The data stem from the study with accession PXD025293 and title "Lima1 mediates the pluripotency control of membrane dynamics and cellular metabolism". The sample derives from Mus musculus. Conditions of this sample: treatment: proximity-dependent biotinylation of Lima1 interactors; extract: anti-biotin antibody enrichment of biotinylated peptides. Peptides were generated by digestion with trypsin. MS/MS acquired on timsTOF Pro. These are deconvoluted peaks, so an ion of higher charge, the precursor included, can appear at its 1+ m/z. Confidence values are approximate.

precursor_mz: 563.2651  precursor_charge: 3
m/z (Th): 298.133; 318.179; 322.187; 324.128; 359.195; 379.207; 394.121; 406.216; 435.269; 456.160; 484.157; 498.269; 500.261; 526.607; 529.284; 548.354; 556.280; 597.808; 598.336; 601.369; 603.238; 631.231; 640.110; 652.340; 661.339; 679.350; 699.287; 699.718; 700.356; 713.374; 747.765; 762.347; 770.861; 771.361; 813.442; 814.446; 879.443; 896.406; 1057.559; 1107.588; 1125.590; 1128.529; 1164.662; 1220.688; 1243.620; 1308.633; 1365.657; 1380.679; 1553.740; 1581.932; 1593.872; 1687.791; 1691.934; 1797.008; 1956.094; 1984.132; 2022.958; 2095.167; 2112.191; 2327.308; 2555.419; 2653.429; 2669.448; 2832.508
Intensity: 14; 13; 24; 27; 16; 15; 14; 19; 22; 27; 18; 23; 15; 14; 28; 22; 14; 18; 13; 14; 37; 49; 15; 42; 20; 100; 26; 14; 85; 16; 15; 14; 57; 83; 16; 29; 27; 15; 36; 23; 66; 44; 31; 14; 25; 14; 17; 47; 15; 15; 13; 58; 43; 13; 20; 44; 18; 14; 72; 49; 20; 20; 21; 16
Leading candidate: FC(cam)ADHPFLFFIHH - 99%
Mods: carbamidomethylation on C2; Chemical formula: C83H106N20O17S; Theoretical neutral mass: 1686.7766 Da; Error: -1.8 ppm; Intensity explained: 30%; Cleavages seen: 7 of 12; Neutral mass: 1686.773 Da; Peptide ends: one end was not made by the enzyme; Order not shown by the fragments: A3-D4, P6-F7, I11-H13
Explained peaks:
ion	m/z
y3	406.216
y8^2	529.284
y9^2	597.808
a5	603.238
b5	631.231
y5	700.356
y12^2	770.861
y12^2 13C	771.361
y6	813.442
y8	1057.559
y11	1380.679
prec	1687.791